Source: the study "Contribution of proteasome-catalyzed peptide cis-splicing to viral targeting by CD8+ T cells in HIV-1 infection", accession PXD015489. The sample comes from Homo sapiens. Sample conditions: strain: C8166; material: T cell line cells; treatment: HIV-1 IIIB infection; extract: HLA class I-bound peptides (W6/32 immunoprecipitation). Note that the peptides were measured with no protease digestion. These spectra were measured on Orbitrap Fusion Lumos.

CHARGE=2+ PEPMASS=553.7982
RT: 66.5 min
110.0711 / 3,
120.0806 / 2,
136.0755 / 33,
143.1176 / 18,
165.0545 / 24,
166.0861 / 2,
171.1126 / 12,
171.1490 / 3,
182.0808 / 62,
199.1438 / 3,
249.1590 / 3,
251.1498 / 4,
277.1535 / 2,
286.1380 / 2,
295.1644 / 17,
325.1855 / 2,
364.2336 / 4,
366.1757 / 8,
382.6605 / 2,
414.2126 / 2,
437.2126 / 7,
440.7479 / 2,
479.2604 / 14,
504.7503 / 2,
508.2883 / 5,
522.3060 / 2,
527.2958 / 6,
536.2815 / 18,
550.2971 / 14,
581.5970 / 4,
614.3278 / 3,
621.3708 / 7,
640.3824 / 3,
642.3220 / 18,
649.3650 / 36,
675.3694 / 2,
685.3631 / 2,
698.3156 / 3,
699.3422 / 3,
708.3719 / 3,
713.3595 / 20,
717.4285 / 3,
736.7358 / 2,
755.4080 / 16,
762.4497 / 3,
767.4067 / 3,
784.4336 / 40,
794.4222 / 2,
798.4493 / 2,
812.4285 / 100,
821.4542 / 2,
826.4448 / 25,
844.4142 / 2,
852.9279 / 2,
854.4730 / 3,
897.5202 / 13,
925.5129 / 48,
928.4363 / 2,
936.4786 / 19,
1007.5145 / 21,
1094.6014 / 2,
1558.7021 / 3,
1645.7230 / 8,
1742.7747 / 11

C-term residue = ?
Tyrosine, i.e. Y.

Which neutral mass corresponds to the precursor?
With 1.00728 as the proton mass, (m/z − 1.00728) × 2 = 1105.582 Da.

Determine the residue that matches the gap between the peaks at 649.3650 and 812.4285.
The two peaks differ by 163.0635; this matches tyrosine (Y), residue mass 163.0633.

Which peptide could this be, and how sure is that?
VADLHLYLY
Reliability: high, 99%

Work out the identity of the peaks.
110.0711 Imm-H, 136.0755 Imm-Y, 143.1176 a2, 171.1126 b2, 182.0808 y1, 251.1498 internal-LH, 277.1535 y2-H2O, 286.1380 b3, 295.1644 y2, 325.1855 b6^2, 364.2336 internal-LHL, 366.1757 internal-DLH, 414.2126 internal-HLY, 437.2126 internal-ADLH, 479.2604 internal-DLHL, 508.2883 a5, 527.2958 internal-LHLY, 536.2815 b5, 621.3708 a6, 649.3650 b6, 708.3719 y5, 784.4336 a7, 794.4222 b7-H2O, 812.4285 b7, 821.4542 y6, 897.5202 a8, 925.5129 b8, 936.4786 y7, 1007.5145 y8